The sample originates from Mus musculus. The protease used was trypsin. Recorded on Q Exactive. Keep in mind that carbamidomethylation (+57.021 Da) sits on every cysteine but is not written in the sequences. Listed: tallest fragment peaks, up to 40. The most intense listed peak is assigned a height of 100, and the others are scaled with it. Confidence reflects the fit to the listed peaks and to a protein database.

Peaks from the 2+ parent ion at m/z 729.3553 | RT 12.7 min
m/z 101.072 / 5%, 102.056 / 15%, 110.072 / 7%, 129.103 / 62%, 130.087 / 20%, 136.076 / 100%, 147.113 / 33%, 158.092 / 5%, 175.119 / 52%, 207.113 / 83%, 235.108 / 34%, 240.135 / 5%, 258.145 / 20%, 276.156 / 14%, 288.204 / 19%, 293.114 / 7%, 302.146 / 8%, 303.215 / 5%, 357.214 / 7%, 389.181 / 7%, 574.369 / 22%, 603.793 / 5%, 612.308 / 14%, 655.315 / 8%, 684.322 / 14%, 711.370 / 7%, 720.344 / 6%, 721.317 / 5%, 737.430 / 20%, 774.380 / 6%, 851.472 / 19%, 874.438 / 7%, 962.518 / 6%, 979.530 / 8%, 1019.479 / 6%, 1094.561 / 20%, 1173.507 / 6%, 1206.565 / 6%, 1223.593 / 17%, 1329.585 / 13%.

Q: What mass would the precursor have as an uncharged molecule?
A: 1456.696 Da, from (m/z − 1.00728) × 2.

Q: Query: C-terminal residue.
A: The residue is arginine (R).

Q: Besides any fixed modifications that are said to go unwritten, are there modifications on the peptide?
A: Negative.

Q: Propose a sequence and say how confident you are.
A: AYEDQNYSALKR
Confidence: 0.99

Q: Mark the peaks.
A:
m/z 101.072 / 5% immonium Q, 102.056 / 15% immonium E, 110.072 / 7% unknown, 129.103 / 62% unknown, 130.087 / 20% unknown, 136.076 / 100% immonium Y, 147.113 / 33% unknown, 158.092 / 5% y1-NH3, 175.119 / 52% y1, 207.113 / 83% a2, 235.108 / 34% b2, 240.135 / 5% unknown, 258.145 / 20% unknown, 276.156 / 14% unknown, 288.204 / 19% unknown, 293.114 / 7% internal YE, 302.146 / 8% unknown, 303.215 / 5% y2, 357.214 / 7% unknown, 389.181 / 7% unknown, 574.369 / 22% y5, 603.793 / 5% y10-NH3(2+), 612.308 / 14% y10(2+), 655.315 / 8% unknown, 684.322 / 14% unknown, 711.370 / 7% unknown, 720.344 / 6% prec-H2O(2+), 721.317 / 5% unknown, 737.430 / 20% y6, 774.380 / 6% unknown, 851.472 / 19% y7, 874.438 / 7% unknown, 962.518 / 6% y8-NH3, 979.530 / 8% y8, 1019.479 / 6% unknown, 1094.561 / 20% y9, 1173.507 / 6% unknown, 1206.565 / 6% y10-NH3, 1223.593 / 17% y10, 1329.585 / 13% unknown.

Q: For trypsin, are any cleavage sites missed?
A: The chain stayed uncut after K11, which makes 1.

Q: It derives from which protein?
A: Calpain-5 (Capn5, O08688), residues 7 to 18.